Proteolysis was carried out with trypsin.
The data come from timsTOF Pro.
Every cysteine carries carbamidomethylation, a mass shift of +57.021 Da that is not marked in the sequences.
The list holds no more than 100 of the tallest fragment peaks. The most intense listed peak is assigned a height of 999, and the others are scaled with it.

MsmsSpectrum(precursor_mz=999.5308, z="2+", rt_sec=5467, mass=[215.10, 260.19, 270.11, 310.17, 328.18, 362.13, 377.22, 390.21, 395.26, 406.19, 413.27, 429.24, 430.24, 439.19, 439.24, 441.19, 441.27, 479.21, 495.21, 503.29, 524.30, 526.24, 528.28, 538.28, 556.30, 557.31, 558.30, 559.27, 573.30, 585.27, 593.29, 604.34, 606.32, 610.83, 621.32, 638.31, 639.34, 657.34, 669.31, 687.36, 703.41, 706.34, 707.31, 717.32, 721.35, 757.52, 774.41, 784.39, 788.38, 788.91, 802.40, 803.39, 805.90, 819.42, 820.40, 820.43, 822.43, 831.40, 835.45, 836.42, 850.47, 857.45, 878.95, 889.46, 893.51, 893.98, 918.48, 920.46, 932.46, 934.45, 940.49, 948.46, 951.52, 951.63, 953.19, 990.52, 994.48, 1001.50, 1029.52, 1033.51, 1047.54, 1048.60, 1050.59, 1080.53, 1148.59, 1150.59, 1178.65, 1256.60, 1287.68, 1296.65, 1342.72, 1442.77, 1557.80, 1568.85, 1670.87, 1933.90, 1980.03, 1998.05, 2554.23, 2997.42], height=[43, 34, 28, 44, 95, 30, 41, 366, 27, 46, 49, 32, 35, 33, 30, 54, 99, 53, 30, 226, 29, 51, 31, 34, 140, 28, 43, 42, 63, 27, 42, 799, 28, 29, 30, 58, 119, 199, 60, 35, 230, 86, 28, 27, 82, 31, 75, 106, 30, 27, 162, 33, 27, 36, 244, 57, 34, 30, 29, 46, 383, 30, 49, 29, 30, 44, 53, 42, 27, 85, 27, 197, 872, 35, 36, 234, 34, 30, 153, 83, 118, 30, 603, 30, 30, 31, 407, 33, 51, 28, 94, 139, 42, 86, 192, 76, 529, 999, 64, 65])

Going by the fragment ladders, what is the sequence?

Precursor record: m/z 999.5308 | charge 2+ | neutral mass 1997.047 Da.

y ions read from the C-terminal end; the starting point is water plus a proton (19.018):
y 390.21: +371.19 = unidentified residues
y 503.29: +113.08 = L/I
y 604.34: +101.05 = T
y 703.41: +99.07 = V
y 850.47: +147.06 = F
y 951.52: +101.05 = T
y 1050.59: +99.07 = V
y 1178.65: +128.06 = Q
y 1442.77: +264.12 = a gap consistent with T + Y
y 1557.80: +115.03 = D
y 1670.87: +113.07 = L/I
Last y -> MH+ (whole peptide): 327.18 = unidentified residues

The b series goes from the N-terminus, and its starting value is a proton (1.007):
b2 215.10: +214.09 = a gap consistent with D + V
b3 328.18: +113.08 = L/I
b4 441.27: +113.09 = L/I
b5 556.30: +115.03 = D
b6 657.34: +101.04 = T
b7 820.40: +163.06 = Y
b8 948.46: +128.06 = Q
b9 1047.54: +99.08 = V
b10 1148.59: +101.05 = T

The steps fix {214.09}LLDTYQVTFVTL{371.19}, where a mass stands for residues that they leave open. L = Leu or Ile.

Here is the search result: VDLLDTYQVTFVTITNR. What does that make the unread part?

VD weighs 214.095, for the gap of 214.09.
TNR weighs 371.192, for the gap of 371.19.
The whole peptide comes to 1997.047 Da, against 1997.047 measured.

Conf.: 99%
Fragment annotation:
215.10 b2
310.17 b3-18
328.18 b3
390.21 y3
413.27 a4
441.27 b4
503.29 y4
538.28 b5-18
556.30 b5
604.34 y5
639.34 b6-18
657.34 b6
703.41 y6
802.40 b7-18
820.40 b7
850.47 y7
948.46 b8
951.52 y8
990.52 p-18^2+
1029.52 b9-18
1047.54 b9
1050.59 y9
1148.59 b10
1178.65 y10
1442.77 y12
1557.80 y13
1670.87 y14
1998.05 p